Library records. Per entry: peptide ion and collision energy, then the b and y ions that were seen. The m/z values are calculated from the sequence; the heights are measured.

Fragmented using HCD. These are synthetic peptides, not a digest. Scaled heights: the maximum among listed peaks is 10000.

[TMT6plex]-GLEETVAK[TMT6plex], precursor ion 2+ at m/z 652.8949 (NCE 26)
658.36=10000 [b4] 776.47=8301 [y5] 647.43=8198 [y4] 529.32=7900 [b3] 447.31=7100 [y2]
929.51=6499 [b7] 858.48=5698 [b6] 376.28=4700 [y1] 400.28=4600 [b2] 905.51=4600 [y6]
546.38=2200 [y3] 759.41=2000 [b5] 1018.60=2000 [y7] 287.19=1700 [b1]

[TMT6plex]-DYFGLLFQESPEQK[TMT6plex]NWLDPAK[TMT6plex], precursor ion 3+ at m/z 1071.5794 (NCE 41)
544.37=10000 [y3] 345.20=4600 [b1] 376.28=3799 [y1] 712.35=3701 [b4] 825.43=3201 [b5]
508.26=2600 [b2] 938.52=1700 [b6] 655.33=1600 [b3] 447.31=800 [y2] 659.39=800 [y4]
1085.59=600 [b7] 772.48=300 [y5] 1213.65=300 [b8] 892.51=200 [y11^2] 958.56=200 [y6]
1072.60=200 [y7] 1342.69=200 [b9] 779.46=100 [y9^2] 1429.72=100 [b10]

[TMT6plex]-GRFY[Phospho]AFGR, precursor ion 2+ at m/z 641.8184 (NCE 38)
175.12=10000 [y1] 232.14=5298 [y2] 554.76=4099 [b7^2] 1108.52=3000 [b7] 443.29=2700 [b2]
840.34=2500 [y6] 526.25=2300 [b6^2] 452.72=1600 [b5^2] 379.21=1500 [y3] 450.25=1400 [y4]
693.28=1300 [y5] 498.73=1200 [y7^2] 417.20=1100 [b4^2] 287.19=1000 [b1] 1051.50=1000 [b6]
904.43=800 [b5] 590.36=600 [b3] 833.39=300 [b4]

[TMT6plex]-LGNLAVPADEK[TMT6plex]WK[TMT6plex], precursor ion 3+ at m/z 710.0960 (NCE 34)
698.44=10000 [b5] 514.32=6001 [b3] 627.40=5898 [b4] 1331.77=5898 [y7] 797.51=5200 [b6]
666.39=5000 [y7^2] 524.83=4700 [y4^2] 376.28=2600 [y1] 562.36=2600 [y2] 343.25=2300 [b1]
1080.63=1600 [b9] 400.28=1500 [b2] 460.31=1500 [y3^2] 893.52=1000 [y12^2] 1048.66=1000 [y4]
715.92=800 [y8^2] 894.56=800 [b7] 582.34=700 [y5^2] 783.97=600 [b11^2] 919.61=600 [y3]
1163.68=600 [y5] 1234.72=600 [y6] 1430.84=600 [y8] 751.44=500 [y9^2] 1209.67=400 [b10]
1501.88=400 [y9] 807.98=300 [y10^2] 617.86=200 [y6^2] 877.01=200 [b12^2] 965.60=100 [b8]

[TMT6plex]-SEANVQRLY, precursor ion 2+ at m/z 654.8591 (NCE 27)
507.78=10000 [b7^2] 564.32=6001 [b8^2] 730.39=3601 [b5] 631.32=3501 [b4] 446.24=2400 [b2]
863.47=2300 [y7] 858.45=1500 [b6] 517.28=1000 [b3] 992.52=1000 [y8] 317.20=900 [b1]
295.17=700 [y2] 451.27=700 [y3] 579.32=600 [y4] 792.44=500 [y6] 182.08=400 [y1]
678.39=400 [y5]

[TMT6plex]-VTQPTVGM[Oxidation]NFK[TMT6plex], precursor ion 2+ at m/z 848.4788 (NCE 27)
558.34=10000 [b3] 1138.61=5698 [y8] 329.24=5498 [b1] 841.44=3401 [y5] 430.29=2600 [b2]
855.51=2200 [b6] 1367.72=2200 [y10] 376.28=1600 [y1] 569.81=1300 [y8^2] 756.45=900 [b5]
523.34=800 [y2] 637.39=800 [y3] 940.51=700 [y6] 1266.67=600 [y9] 1320.68=500 [b10]
784.42=400 [y4] 1173.61=400 [b9] 684.36=300 [y10^2] 912.54=300 [b7] 1041.56=300 [y7]
1059.57=300 [b8]

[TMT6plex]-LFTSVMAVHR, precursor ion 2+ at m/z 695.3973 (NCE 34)
175.12=10000 [y1] 343.25=6299 [b1] 1047.54=5698 [y9] 979.55=4099 [b7] 900.47=3000 [y8]
1078.62=2900 [b8] 1215.68=2100 [b9] 490.32=1801 [b2] 908.51=1700 [b6] 777.47=1600 [b5]
678.40=1500 [b4] 799.42=1100 [y7] 312.18=1000 [y2] 482.28=900 [y4] 591.37=900 [b3]
712.39=900 [y6] 608.34=700 [b9^2] 613.32=600 [y5] 411.25=500 [y3]

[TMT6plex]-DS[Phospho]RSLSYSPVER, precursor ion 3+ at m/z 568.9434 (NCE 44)
175.12=10000 [y1] 345.20=3401 [b1] 500.28=3301 [y4] 587.31=2500 [y5] 837.41=2100 [y7]
750.38=1200 [y6] 304.16=1000 [y2] 250.65=800 [y4^2] 403.23=800 [y3] 950.49=600 [y8]
1037.53=600 [y9] 294.16=300 [y5^2] 478.23=300 [b6^2] 597.32=300 [y10^2]

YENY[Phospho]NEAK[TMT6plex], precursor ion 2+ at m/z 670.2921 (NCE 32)
447.31=10000 [y2] 376.28=7202 [y1] 690.40=5400 [y4] 576.36=3999 [y3] 293.11=3201 [b2]
933.43=2300 [y5] 524.24=2000 [y6^2] 1047.47=1899 [y6] 650.19=1801 [b4] 407.16=1600 [b3]
893.27=400 [b6]

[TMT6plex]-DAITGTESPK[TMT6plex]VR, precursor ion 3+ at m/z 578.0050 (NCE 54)
345.20=10000 [b1] 416.23=8398 [b2] 175.12=3601 [y1] 529.32=2700 [b3] 630.37=900 [b4]
687.39=700 [b5] 274.19=600 [y2] 728.50=300 [y4] 408.27=200 [y5^2] 788.44=200 [b6]
815.53=200 [y5] 1203.69=200 [y9] 917.48=100 [b7] 1102.64=100 [y8]

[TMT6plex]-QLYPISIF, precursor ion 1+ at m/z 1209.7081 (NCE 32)
634.38=10000 [b3] 471.31=6699 [b2] 358.23=3601 [b1] 931.55=1899 [b6] 844.51=1801 [b5]
731.43=800 [b4] 576.34=600 [y5] 1044.63=600 [b7] 739.40=300 [y6]

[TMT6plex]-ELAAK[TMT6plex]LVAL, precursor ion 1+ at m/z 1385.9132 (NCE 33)
1183.78=10000 [b7] 971.63=9902 [b5] 1084.71=9399 [b6] 1254.82=5098 [b8] 614.37=1801 [b4]
772.55=1801 [y5] 543.33=1700 [b3] 843.59=1500 [y6] 1027.71=1400 [y8] 472.30=1000 [b2]
914.62=1000 [y7] 359.21=900 [b1]

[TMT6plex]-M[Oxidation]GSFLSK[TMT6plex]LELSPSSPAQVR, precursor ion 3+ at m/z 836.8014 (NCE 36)
841.45=10000 [y8] 928.48=7036 [y9] 175.12=6479 [y1] 1066.60=5928 [y18^2] 1041.57=4260 [y10]
1170.61=4260 [y11] 734.42=2964 [b9^2] 834.48=2964 [b11^2] 1283.70=2964 [y12] 570.34=2593 [y5]
994.57=2593 [y16^2] 790.96=2407 [b10^2] 820.98=2222 [y13^2] 864.50=2037 [y14^2] 657.37=1482 [y6]
613.35=1296 [b7^2] 921.04=1296 [y15^2] 1054.08=1111 [b16^2] 1167.64=1111 [b18^2] 377.21=926 [b1]
744.40=926 [y7] 669.90=741 [b8^2] 926.52=741 [b13^2] 970.03=741 [b14^2] 1038.09=741 [y17^2]
274.19=555 [y2] 521.29=555 [y10^2] 1018.56=555 [b15^2] 1118.11=555 [b17^2] 402.25=370 [y3]
668.33=370 [b4]